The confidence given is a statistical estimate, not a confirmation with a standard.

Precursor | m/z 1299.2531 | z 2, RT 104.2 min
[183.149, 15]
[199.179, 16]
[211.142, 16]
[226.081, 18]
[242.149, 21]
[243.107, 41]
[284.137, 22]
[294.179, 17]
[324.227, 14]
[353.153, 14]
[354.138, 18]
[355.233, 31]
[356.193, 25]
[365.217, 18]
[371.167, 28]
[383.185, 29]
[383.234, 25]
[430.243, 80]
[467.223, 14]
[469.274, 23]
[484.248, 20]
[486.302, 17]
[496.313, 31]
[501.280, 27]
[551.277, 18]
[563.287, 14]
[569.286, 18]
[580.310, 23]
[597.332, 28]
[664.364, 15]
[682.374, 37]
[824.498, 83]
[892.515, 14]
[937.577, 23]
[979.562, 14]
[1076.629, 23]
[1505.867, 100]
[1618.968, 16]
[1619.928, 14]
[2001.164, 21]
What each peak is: [(183.149, "internal-PL-CO"), (199.179, "a2"), (211.142, "internal-PL"), (242.149, "internal-LQ"), (243.107, "internal-QN"), (284.137, "internal-PW"), (324.227, "internal-LPI"), (355.233, "b3"), (356.193, "internal-LQN"), (371.167, "internal-QNQ"), (430.243, "y3"), (469.274, "b4"), (484.248, "y4-NH3"), (496.313, "internal-PLTAL"), (501.280, "y4"), (569.286, "internal-PGVESV"), (580.310, "b5-NH3"), (597.332, "b5"), (824.498, "y7"), (937.577, "y8"), (979.562, "b9"), (1505.867, "y14"), (2001.164, "y19")]
Proposed peptide: ILQNQPLTALPGVESVLPILAPWK
Confidence in the match: 90%
Also possible: none
Modified residues: none
Calculated monoisotopic mass: 2596.4992 Da
Matched intensity: 69%
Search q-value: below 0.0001
Protein match: Phospho-2-dehydro-3-deoxyheptonate aldolase (aroF, A0A0K2G860)
Protein positions: 47-70
Species: Nitrospira moscoviensis
Observed mass: 2596.492 Da
Order not shown by the fragments: I1-Q3, P6-A9, P11-V16, P18-L20, P22-K24

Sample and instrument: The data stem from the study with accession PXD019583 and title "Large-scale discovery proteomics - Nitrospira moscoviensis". The sample analysed here came from Nitrospira moscoviensis. Enzyme: trypsin. Spectrometer: Q Exactive.